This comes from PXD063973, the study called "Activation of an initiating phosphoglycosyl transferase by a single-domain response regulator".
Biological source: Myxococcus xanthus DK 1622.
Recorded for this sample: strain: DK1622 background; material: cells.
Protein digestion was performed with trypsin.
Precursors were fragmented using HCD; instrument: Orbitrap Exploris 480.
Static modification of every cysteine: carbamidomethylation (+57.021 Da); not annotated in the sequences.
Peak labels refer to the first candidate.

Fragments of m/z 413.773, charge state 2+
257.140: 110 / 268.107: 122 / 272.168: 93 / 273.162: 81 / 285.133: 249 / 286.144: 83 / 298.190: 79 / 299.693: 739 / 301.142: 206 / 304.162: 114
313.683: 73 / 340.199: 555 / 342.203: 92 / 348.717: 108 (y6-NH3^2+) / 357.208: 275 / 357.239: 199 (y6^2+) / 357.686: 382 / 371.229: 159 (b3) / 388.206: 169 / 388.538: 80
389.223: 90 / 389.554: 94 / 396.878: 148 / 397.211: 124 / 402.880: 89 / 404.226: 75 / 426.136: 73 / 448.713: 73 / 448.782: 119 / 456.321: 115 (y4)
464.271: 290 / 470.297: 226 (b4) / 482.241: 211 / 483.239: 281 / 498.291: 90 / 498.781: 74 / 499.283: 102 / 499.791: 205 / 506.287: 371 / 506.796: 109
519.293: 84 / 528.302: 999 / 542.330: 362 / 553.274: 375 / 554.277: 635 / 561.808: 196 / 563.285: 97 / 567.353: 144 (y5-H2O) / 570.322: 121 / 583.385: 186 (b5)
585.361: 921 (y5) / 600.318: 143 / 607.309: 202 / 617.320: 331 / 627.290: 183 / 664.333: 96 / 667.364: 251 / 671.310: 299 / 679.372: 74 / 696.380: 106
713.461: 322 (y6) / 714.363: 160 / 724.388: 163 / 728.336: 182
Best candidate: LKEVIPK
Assignment confidence: 0.95
Modified residues: none; Elemental formula: C39H71N9O10; Calculated mass: 825.5324 Da; Bond coverage: 5 of 6; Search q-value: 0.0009; Taxon: Myxococcus xanthus; Neutral mass: 825.531 Da; Residues whose order the peaks leave open: P6-K7